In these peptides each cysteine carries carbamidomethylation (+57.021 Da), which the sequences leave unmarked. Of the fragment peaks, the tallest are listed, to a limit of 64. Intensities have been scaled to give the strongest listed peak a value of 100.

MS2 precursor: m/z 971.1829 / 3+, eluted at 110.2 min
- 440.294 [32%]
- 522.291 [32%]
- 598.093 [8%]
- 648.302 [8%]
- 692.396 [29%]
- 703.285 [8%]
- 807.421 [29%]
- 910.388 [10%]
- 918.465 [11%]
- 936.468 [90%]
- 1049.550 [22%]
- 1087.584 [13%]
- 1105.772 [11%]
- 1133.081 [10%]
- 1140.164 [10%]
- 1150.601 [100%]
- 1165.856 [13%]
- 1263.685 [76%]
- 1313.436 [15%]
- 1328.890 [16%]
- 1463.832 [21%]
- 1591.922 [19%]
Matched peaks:
y4 522.291
y6 692.396
y7 807.421
y8 936.468
y9 1049.550
y10 1150.601
y11 1263.685
b11 1087.584
y8-18 918.465
Candidate: NVLIFDLGGGTFDVSILTIEDGIFEVK
Certainty: 0.90
PTMs: none | Formula: C135H211N29O42 | Monoisotopic mass: 2910.5266 Da | Mass error: +0.1 ppm | Cleavages seen: 8 of 26 | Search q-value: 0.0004 | Order not shown by the fragments: N1-T11, F12-I16, G22-I23, F24-K27

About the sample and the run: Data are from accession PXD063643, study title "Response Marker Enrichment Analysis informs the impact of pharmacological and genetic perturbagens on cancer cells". The origin of the sample is Homo sapiens. Protease used: trypsin. Spectra from Q Exactive.